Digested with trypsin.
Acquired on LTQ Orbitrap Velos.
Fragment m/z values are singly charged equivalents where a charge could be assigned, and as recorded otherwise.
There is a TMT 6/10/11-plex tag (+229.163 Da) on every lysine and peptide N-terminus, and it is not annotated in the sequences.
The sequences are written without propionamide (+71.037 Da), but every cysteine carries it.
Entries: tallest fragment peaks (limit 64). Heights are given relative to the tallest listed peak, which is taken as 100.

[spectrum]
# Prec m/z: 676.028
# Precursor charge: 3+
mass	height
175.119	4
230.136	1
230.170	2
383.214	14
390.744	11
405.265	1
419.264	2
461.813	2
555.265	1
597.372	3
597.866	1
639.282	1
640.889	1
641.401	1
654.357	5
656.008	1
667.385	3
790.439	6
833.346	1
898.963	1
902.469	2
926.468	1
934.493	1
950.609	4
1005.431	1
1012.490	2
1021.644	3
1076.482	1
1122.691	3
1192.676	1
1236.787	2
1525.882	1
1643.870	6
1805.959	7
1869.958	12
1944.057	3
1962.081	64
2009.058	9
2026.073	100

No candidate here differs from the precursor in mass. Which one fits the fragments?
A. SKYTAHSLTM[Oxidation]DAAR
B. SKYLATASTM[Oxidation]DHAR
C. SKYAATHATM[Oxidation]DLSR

B fits best.

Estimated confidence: 0.90
Peak annotations:
175.119 y(1)
230.170 tag ion
383.214 y(3)
419.264 b(3)^2+
597.372 b(7)^2+
640.889 b(8)^2+
833.346 y(7)
950.609 b(4)
1005.431 y(9)
1021.644 b(5)
1076.482 y(10)
1122.691 b(6)
1643.870 b(11)
2026.073 p